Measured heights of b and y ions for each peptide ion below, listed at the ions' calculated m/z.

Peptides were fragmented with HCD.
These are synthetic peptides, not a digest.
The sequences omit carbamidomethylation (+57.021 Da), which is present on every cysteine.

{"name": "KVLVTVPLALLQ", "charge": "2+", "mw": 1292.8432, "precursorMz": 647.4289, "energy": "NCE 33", "peaks": [[147.076,100,"y1"],[228.171,2,"b2"],[260.160,52,"y2"],[320.723,1,"b6 2+"],[341.255,3,"b3"],[369.250,11,"b7 2+"],[373.245,3,"y3"],[425.792,4,"b8 2+"],[440.323,6,"b4"],[444.282,1,"y4"],[461.310,10,"b9 2+"],[517.852,1,"b10 2+"],[541.371,4,"b5"],[557.366,1,"y5"],[640.439,19,"b6"],[654.419,9,"y6"],[737.492,1,"b7"],[850.576,6,"b8"],[921.613,20,"b9"],[1034.697,18,"b10"],[1147.781,3,"b11"]]}

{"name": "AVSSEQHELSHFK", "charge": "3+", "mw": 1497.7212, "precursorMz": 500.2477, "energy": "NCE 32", "peaks": [[147.113,6,"y1"],[171.113,19,"b2"],[258.145,1,"b3"],[294.181,14,"y2"],[431.240,4,"y3"],[449.233,7,"y7 2+"],[513.262,3,"y8 2+"],[518.272,4,"y4"],[577.783,8,"y9 2+"],[621.299,15,"y10 2+"],[631.356,9,"y5"],[664.815,100,"y11 2+"],[714.349,7,"y12 2+"],[760.399,12,"y6"],[897.458,16,"y7"],[1025.516,2,"y8"],[1154.559,2,"y9"]]}

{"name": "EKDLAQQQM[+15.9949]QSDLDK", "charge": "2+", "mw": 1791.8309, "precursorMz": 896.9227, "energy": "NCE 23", "peaks": [[147.113,54,"y1"],[258.145,19,"b2"],[262.140,69,"y2"],[373.172,63,"b3"],[375.224,97,"y3"],[486.256,39,"b4"],[490.251,45,"y4"],[557.293,55,"b5"],[577.283,45,"y5"],[685.352,45,"b6"],[705.341,40,"y6"],[768.354,13,"y13 2+"],[813.410,23,"b7"],[823.870,80,"b14 2+"],[832.401,48,"y14 2+"],[852.377,72,"y7"],[941.469,42,"b8"],[980.435,65,"y8"],[1108.494,85,"y9"],[1236.552,100,"y10"],[1307.590,69,"y11"],[1418.622,45,"b12"],[1420.674,44,"y12"],[1531.706,22,"b13"],[1535.701,17,"y13"]]}

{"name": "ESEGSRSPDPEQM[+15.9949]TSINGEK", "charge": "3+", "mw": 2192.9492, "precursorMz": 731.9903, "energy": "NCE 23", "peaks": [[147.113,2,"y1"],[217.082,3,"b2"],[333.177,5,"y3"],[346.124,1,"b3"],[447.220,5,"y4"],[448.213,5,"y8 2+"],[512.242,21,"y9 2+"],[521.725,2,"b10 2+"],[560.304,3,"y5"],[586.247,9,"b11 2+"],[625.290,66,"y11 2+"],[646.279,2,"b6"],[647.336,7,"y6"],[650.276,13,"b12 2+"],[723.794,12,"b13 2+"],[731.330,100,"y13 2+"],[748.384,18,"y7"],[895.419,23,"y8"],[896.413,12,"y16 2+"],[924.923,16,"y17 2+"],[945.391,24,"b9"],[989.445,11,"y18 2+"],[1023.478,13,"y9"],[1171.486,7,"b11"],[1249.573,5,"y11"]]}

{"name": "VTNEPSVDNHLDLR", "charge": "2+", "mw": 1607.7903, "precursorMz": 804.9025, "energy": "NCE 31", "peaks": [[175.119,9,"y1"],[201.123,11,"b2"],[288.203,82,"y2"],[315.166,14,"b3"],[403.230,10,"y3"],[441.725,1,"y7 2+"],[444.209,12,"b4"],[491.259,3,"y8 2+"],[516.314,8,"y4"],[534.775,3,"y9 2+"],[583.302,49,"y10 2+"],[647.823,3,"y11 2+"],[653.373,8,"y5"],[704.844,6,"y12 2+"],[755.368,6,"y13 2+"],[767.416,25,"y6"],[882.443,22,"y7"],[981.511,9,"y8"],[1068.543,14,"y9"],[1093.491,2,"b10"],[1165.596,100,"y10"],[1206.575,1,"b11"],[1294.639,6,"y11"],[1321.602,4,"b12"],[1408.682,5,"y12"]]}

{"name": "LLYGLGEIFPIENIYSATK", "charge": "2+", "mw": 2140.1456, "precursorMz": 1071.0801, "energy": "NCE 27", "peaks": [[147.113,3,"y1"],[227.175,20,"b2"],[248.160,6,"y2"],[319.198,5,"y3"],[390.239,3,"b3"],[406.230,12,"y4"],[447.260,29,"b4"],[560.344,13,"b5"],[568.303,3,"y10 2+"],[569.293,14,"y5"],[617.366,7,"b6"],[641.838,3,"y11 2+"],[682.377,4,"y6"],[746.408,33,"b7"],[791.412,1,"y14 2+"],[796.420,8,"y7"],[859.492,20,"b8"],[876.464,2,"y16 2+"],[925.463,9,"y8"],[957.996,9,"y17 2+"],[1006.561,11,"b9"],[1038.547,3,"y9"],[1135.599,100,"y10"],[1282.668,78,"y11"],[1395.752,26,"y12"],[1524.794,8,"y13"],[1581.816,32,"y14"],[1694.900,3,"y15"],[1751.921,5,"y16"]]}

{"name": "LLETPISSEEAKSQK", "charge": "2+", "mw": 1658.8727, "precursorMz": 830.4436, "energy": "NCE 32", "peaks": [[147.113,5,"y1"],[227.175,53,"b2"],[275.171,2,"y2"],[356.218,22,"b3"],[362.203,13,"y3"],[457.266,13,"b4"],[490.298,7,"y4"],[497.246,3,"y9 2+"],[553.788,3,"y10 2+"],[554.318,4,"b5"],[561.336,9,"y5"],[602.314,49,"y11 2+"],[652.838,23,"y12 2+"],[690.378,8,"y6"],[717.360,6,"y13 2+"],[773.902,5,"y14 2+"],[819.421,6,"y7"],[906.453,16,"y8"],[993.485,44,"y9"],[1106.569,9,"y10"],[1203.622,100,"y11"],[1304.669,15,"y12"],[1433.712,13,"y13"]]}

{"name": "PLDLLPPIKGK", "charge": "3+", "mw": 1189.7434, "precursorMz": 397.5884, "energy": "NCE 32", "peaks": [[147.113,10,"y1"],[211.144,18,"b2"],[271.687,8,"y5 2+"],[320.213,29,"y6 2+"],[326.171,100,"b3"],[332.229,30,"y3"],[439.255,64,"b4"],[445.313,10,"y4"],[542.366,56,"y5"],[552.339,18,"b5"],[639.419,45,"y6"]]}

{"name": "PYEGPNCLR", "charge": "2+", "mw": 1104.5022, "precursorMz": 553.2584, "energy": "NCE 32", "peaks": [[175.119,6,"y1"],[261.123,36,"b2"],[288.203,3,"y2"],[330.168,2,"y5 2+"],[358.679,2,"y6 2+"],[390.166,12,"b3"],[423.200,1,"y7 2+"],[447.187,3,"b4"],[448.234,3,"y3"],[504.732,1,"y8 2+"],[562.277,3,"y4"],[659.329,22,"y5"],[716.351,81,"y6"],[845.393,100,"y7"],[1008.457,61,"y8"]]}

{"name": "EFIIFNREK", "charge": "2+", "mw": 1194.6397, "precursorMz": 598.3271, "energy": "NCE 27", "peaks": [[147.113,7,"y1"],[276.155,3,"y2"],[277.118,100,"b2"],[347.188,3,"y5 2+"],[390.202,48,"b3"],[403.730,21,"y6 2+"],[432.257,5,"y3"],[460.272,57,"y7 2+"],[503.286,6,"b4"],[533.806,22,"y8 2+"],[546.299,28,"y4"],[650.355,1,"b5"],[693.368,90,"y5"],[764.398,1,"b6"],[806.452,75,"y6"],[919.536,29,"y7"],[1049.542,5,"b8"],[1066.604,1,"y8"]]}

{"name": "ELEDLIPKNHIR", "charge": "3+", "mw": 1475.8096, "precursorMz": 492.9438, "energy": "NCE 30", "peaks": [[175.119,7,"y1"],[243.134,4,"b2"],[288.203,3,"y2"],[334.204,5,"y5 2+"],[382.730,100,"y6 2+"],[439.272,19,"y7 2+"],[495.814,8,"y8 2+"],[539.305,14,"y4"],[553.327,26,"y9 2+"],[617.849,32,"y10 2+"],[667.400,5,"y5"],[674.391,3,"y11 2+"],[764.453,69,"y6"],[877.537,3,"y7"]]}

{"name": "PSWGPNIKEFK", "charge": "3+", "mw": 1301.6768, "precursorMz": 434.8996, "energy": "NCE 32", "peaks": [[147.113,52,"y1"],[185.092,45,"b2"],[294.181,85,"y2"],[332.705,1,"y5 2+"],[371.171,5,"b3"],[389.727,1,"y6 2+"],[423.224,27,"y3"],[428.193,28,"b4"],[438.253,43,"y7 2+"],[466.764,68,"y8 2+"],[551.319,61,"y4"],[559.803,21,"y9 2+"],[603.319,22,"y10 2+"],[664.403,27,"y5"],[752.373,8,"b7"],[778.446,24,"y6"],[875.499,37,"y7"],[932.520,100,"y8"]]}

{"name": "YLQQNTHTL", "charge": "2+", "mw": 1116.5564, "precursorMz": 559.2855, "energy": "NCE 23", "peaks": [[132.102,1,"y1"],[233.150,12,"y2"],[277.155,81,"b2"],[293.153,1,"y5 2+"],[370.208,13,"y3"],[405.213,31,"b3"],[421.212,90,"y7 2+"],[443.214,5,"b7 2+"],[471.256,12,"y4"],[477.754,31,"y8 2+"],[493.738,19,"b8 2+"],[533.272,10,"b4"],[585.299,31,"y5"],[647.315,4,"b5"],[713.358,52,"y6"],[748.362,2,"b6"],[841.416,100,"y7"],[885.421,5,"b7"],[954.500,13,"y8"],[986.469,1,"b8"]]}

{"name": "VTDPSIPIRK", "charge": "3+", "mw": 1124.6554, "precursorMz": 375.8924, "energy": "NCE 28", "peaks": [[147.113,1,"y1"],[201.123,5,"b2"],[257.179,19,"y4 2+"],[303.214,3,"y2"],[313.721,1,"y5 2+"],[316.150,5,"b3"],[357.237,1,"y6 2+"],[405.763,50,"y7 2+"],[413.203,1,"b4"],[416.298,7,"y3"],[463.277,3,"y8 2+"],[500.235,6,"b5"],[513.351,100,"y4"],[513.801,3,"y9 2+"],[613.319,1,"b6"],[626.435,9,"y5"],[713.467,17,"y6"],[810.520,14,"y7"],[925.547,1,"y8"]]}